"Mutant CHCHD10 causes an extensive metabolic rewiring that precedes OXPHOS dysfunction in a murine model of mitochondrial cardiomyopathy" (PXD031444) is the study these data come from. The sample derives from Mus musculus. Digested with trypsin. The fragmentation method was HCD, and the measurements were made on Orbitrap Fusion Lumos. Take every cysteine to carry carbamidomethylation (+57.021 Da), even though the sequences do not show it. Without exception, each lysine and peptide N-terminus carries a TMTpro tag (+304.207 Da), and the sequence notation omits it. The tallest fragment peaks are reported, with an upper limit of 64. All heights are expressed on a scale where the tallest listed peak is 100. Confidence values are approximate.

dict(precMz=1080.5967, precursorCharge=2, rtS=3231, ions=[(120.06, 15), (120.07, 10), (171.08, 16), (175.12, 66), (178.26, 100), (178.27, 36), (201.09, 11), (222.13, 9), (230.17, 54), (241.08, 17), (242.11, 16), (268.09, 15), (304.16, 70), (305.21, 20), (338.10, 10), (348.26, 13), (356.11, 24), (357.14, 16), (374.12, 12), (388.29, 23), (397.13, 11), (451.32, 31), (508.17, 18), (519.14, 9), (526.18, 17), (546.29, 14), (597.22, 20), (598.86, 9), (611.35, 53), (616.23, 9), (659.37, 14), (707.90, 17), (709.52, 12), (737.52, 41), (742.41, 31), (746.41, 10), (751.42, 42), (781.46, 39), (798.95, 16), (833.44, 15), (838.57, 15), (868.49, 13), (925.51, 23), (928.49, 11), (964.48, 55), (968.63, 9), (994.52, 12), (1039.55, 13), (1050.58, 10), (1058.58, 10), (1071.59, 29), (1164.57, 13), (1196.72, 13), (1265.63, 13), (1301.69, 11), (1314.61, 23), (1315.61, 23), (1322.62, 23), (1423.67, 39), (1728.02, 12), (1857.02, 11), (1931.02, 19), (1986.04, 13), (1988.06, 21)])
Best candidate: KTGTAEMSSILEER
Probability: 99%
Mods: only the fixed ones
Formula: C79[13C]14H160N20[15N]4O31S
Theoretical neutral mass: 2159.1753 Da
Protein's organism: Mus musculus
Precursor neutral mass: 2159.179 Da
Peptide ends: one end was not made by the enzyme
Annotation: 304.16 -> y2, 175.12 -> y1, 964.48 -> y8, 751.42 -> b9(2+), 737.52 -> b1, 1423.67 -> y13, 742.41 -> b9-H2O(2+), 1071.59 -> p-H2O(2+), 1322.62 -> y12, 305.21 -> whole tag, 707.90 -> b8(2+), 798.95 -> b10-H2O(2+), 833.44 -> y7, 838.57 -> b2, 546.29 -> y4, 659.37 -> y5, 1196.72 -> b6, 1164.57 -> y10, 709.52 -> a1, 201.09 -> internal-AE, 1857.02 -> b12, 746.41 -> y6